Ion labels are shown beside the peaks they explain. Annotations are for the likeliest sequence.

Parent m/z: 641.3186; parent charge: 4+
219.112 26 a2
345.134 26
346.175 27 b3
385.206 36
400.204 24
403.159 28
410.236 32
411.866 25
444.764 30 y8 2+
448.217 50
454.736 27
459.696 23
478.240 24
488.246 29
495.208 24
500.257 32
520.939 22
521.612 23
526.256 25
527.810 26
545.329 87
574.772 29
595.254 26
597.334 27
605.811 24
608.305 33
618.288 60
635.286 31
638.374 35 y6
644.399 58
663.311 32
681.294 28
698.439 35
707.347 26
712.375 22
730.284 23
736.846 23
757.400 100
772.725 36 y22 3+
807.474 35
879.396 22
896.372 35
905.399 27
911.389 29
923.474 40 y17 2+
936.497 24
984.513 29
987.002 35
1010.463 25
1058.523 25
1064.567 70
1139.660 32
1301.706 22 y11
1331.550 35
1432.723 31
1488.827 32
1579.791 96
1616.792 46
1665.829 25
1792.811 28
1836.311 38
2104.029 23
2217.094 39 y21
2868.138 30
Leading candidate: M(+15.99)VVNEGADGGQ(+0.98)SVYHIHLHVLGGR
Est. probability: 30%
Could also be: M(+15.99)VVN(+0.98)EGADGGQSVYHIHLHVLGGR (confidence 15%); something else (confidence 55%)
Same sequence; the site is what is uncertain.
Neutral mass: 2561.245 Da

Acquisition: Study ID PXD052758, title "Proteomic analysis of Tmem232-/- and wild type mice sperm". Sample origin: Mus musculus. Recorded for this sample: material: sperm from caudal epididymis; time: 8 weeks old; multiplexed genotypes: Tmem232 knockout and wild type. The enzyme used for digestion was trypsin. Note that the instrument was timsTOF Pro. The peak lists were processed by MaxQuant, which moves fragments of known charge to their 1+ m/z.